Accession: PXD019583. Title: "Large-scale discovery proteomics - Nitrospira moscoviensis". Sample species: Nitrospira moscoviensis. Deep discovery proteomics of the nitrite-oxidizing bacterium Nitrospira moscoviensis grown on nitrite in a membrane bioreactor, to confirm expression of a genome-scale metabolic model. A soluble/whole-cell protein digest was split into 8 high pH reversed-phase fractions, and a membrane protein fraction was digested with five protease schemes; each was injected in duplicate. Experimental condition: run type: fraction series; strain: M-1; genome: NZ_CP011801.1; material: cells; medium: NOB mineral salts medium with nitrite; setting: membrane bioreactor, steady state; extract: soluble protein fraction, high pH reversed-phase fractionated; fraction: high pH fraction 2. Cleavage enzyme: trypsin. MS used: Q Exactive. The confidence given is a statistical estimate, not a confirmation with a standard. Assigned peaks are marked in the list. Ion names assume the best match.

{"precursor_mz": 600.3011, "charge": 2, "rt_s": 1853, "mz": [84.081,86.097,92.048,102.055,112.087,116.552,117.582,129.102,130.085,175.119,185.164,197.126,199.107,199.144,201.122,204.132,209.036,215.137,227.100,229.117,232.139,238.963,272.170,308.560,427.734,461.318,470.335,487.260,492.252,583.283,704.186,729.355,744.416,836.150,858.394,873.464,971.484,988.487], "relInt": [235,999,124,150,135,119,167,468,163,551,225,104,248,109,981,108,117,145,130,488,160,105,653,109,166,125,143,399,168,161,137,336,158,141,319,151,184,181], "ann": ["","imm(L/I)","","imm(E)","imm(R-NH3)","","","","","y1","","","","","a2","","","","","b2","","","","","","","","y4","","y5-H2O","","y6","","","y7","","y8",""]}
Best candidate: DILEQNPNTR
Estimated probability: 99%
Modifications: none; Share of listed intensity explained: 49%; Cleavages seen: 5 of 9; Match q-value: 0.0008